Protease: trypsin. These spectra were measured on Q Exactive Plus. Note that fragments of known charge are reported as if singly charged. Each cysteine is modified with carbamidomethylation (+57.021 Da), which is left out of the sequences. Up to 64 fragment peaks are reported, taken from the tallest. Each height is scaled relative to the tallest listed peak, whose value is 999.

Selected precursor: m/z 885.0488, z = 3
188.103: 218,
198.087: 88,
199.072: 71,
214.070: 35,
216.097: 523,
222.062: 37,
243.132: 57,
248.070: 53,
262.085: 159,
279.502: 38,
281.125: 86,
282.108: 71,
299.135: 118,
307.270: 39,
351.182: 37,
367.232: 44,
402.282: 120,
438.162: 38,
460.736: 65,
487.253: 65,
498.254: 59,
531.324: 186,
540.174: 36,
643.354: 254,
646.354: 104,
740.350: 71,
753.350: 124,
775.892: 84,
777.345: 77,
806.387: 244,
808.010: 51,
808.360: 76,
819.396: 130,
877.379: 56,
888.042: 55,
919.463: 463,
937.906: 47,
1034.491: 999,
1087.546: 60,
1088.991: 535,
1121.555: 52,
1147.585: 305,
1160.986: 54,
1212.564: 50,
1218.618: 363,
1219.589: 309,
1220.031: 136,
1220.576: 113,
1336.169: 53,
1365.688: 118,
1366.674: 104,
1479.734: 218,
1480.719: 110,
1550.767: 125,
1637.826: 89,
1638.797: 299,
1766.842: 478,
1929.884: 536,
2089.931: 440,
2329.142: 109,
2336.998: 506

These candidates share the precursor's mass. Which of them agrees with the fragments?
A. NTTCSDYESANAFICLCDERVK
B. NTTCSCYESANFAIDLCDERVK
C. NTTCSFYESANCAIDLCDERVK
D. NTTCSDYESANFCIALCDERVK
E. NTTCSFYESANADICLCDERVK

NTTCSCYESANFAIDLCDERVK, listed as B.

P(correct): 0.99
Labelled peaks: y8 at 1034.49 | y16 at 1929.88 | y18^2 at 1088.99 | b2 at 216.10 | y19 at 2337.00 | y15 at 1766.84 | y7 at 919.46 | y17 at 2089.93 | y10 at 1218.62 | y9 at 1147.59 | y6 at 806.39 | a2 at 188.10 | y12 at 1479.73 | y4 at 531.32 | internal TC at 262.09 | y14^2 at 819.40 | y13 at 1550.77 | y3 at 402.28 | b3-18 at 299.14 | y11 at 1365.69 | y5 at 646.35 | y14 at 1637.83 | b2-18 at 198.09 | y13^2 at 775.89 | b2-17 at 199.07 | internal CS at 248.07 | internal SCYE at 540.17